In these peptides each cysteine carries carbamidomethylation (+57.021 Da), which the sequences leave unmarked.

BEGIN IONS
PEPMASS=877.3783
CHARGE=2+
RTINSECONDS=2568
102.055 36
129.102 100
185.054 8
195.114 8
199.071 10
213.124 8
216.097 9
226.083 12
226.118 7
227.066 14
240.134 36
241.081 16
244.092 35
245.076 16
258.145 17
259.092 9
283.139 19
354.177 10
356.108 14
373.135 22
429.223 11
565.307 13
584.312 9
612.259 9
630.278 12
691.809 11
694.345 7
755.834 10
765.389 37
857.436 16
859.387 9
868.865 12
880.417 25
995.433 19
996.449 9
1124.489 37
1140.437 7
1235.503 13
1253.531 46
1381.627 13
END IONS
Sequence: NEEKEEDDAENYRL (prob. 0.99)
Mods: none; Elemental formula: C71H108N20O32; Monoisotopic mass: 1752.7439 Da; Intensity explained: 67%; Bond coverage: 9 of 13; Protein match: Dimethyladenosine transferase 1, mitochondrial (TFB1M, Q8WVM0); Protein positions: 333-346; Observed mass: 1752.742 Da; Order not shown by the fragments: N1-E2, N11-L14
Assignments: E immonium 102.06, a2 216.10, b2-H2O 226.08, b2-NH3 227.07, internal EK-H2O 240.13, internal EE-H2O 241.08, b2 244.09, internal ED 245.08, internal EK 258.15, internal EE 259.09, b3-NH3 356.11, b3 373.14, y4 565.31, b5-H2O 612.26, b5 630.28, y5 694.35, y12 2+ 755.83, y6 765.39, parent-NH3 2+ 868.87, y7 880.42, y8 995.43, y9 1124.49, y10-H2O 1235.50, y10 1253.53, y11 1381.63

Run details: Derived from Homo sapiens. Androgen-sensitive VCaP prostate cancer cells were stimulated with the synthetic androgen R1881 and treated with the AR antagonist darolutamide, and profiled by label-free proteomics at two time points. The study compares protein responses with transcript responses to androgen stimulation and AR inhibition. Experimental condition: strain: VCaP; material: prostate cancer cell line. The protease here was trypsin. MS/MS on Q Exactive Plus, fragmentation by HCD.